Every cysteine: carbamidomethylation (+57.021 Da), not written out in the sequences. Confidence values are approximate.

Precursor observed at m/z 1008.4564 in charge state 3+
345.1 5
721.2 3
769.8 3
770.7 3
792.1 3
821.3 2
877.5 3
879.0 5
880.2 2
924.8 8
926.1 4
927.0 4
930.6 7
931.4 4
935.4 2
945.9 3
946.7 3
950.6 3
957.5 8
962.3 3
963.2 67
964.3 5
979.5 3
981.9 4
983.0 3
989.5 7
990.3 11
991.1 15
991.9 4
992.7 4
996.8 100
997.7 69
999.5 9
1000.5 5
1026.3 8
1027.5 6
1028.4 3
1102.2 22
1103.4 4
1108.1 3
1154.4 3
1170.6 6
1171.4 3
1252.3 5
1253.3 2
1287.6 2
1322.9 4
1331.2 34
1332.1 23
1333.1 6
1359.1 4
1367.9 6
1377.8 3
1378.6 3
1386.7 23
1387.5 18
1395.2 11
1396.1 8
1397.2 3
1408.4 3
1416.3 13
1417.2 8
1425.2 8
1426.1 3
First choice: HPQSAYHPGASHSQAGQQGAPHAGSSAEDR
Confidence: secure, 99%
Calculated monoisotopic mass: 3022.3415 Da
Matched intensity: 28%
Bond coverage: 12 of 29
Observed mass: 3022.347 Da
Labelled peaks: y7 721.2; y10 1026.3; y12 1154.4; y18++ 877.5; y19++ 945.9; y20++ 989.5; y23++ 1102.2; y24++ 1170.6; y26++ 1287.6; y27++ 1331.2; y28++ 1395.2; b7 821.3; b18++ 935.4; b20++ 999.5; b29++ 1425.2; b3-H2O 345.1; b9-H2O 957.5; b20-H2O++ 990.3; b29-H2O++ 1416.3; y28-H2O+++ or y28-NH3+++ 924.8; y10 isotope 1027.5

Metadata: Microbial isolates from water of two industrial radionuclide storage pools were cultured and identified by tandem mass spectrometry proteotyping (phylopeptidomics). Each isolate proteome was analysed to determine its taxonomy, with no experimental comparison between conditions. Protease used: trypsin. The mass spectrometer was LTQ Orbitrap. MS2 resolution: low (0.5 m/z tolerance).